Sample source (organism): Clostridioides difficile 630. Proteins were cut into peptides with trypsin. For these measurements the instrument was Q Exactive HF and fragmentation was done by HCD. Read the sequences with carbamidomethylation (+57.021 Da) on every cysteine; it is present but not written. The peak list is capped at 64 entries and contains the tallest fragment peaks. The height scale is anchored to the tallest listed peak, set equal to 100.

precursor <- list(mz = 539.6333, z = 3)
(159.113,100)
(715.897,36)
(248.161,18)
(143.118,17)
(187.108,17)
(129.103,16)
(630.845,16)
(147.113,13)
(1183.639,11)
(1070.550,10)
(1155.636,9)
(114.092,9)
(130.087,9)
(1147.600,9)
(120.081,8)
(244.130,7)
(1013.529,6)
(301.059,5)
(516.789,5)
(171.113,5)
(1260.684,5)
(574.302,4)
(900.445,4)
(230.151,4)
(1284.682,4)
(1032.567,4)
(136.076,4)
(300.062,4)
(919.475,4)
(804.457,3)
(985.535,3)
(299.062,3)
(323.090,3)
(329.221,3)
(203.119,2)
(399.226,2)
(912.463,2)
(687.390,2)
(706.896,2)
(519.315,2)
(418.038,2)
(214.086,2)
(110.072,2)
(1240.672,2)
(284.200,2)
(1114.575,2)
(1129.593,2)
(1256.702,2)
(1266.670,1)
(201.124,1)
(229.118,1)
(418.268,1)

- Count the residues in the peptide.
  The peptide has 15 residues.

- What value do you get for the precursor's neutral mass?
  M = (m/z − 1.00728) × 3 = 1615.878 Da.

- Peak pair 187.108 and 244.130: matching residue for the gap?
  The gap comes to 57.022. The residue that fits is glycine (G), residue mass 57.021.

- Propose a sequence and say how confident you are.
  SVGIIDIDRETGITK (confidence 99%)

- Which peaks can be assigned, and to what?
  {"y1": 147.113, "y2": 248.161, "y4": 418.268, "y5": 519.315, "y7": 804.457, "y9": 1032.567, "y9^2+": 516.789, "y10": 1147.600, "y10^2+": 574.302, "y11": 1260.684, "y11^2+": 630.845, "y12^2+": 687.390, "y13^2+": 715.897, "b2": 187.108, "b3": 244.130, "y1-18": 129.103, "y1-17": 130.087, "y2-18": 230.151, "y4-17^2+": 201.124, "y10-18": 1129.593, "y13-18^2+": 706.896, "a2": 159.113, "internal GI-28": 143.118, "internal GI": 171.113, "internal ID": 229.118, "internal GII": 284.200, "internal GIID": 399.226}